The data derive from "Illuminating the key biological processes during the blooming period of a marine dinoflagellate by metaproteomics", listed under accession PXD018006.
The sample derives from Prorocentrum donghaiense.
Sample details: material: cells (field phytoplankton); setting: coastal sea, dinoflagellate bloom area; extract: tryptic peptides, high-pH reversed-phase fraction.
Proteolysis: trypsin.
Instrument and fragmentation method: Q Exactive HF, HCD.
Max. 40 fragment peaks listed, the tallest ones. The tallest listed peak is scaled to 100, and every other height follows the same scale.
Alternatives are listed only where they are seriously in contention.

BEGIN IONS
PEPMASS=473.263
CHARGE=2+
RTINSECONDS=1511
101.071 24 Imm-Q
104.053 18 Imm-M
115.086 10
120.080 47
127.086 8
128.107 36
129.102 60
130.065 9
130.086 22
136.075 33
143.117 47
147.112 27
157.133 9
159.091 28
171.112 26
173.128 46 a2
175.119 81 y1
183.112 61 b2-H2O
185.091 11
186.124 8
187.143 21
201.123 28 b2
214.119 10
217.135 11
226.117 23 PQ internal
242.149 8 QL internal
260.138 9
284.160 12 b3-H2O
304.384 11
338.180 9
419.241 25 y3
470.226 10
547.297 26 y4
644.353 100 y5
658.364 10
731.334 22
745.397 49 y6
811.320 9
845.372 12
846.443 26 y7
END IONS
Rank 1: VTTPQLMR (prob. 99%)
Modifications: none
Molecular formula: C40H72N12O12S
Calculated mass: 944.5113 Da
Bonds covered: 6 of 7
Measured neutral mass: 944.511 Da
Order taken from the database: L6-M7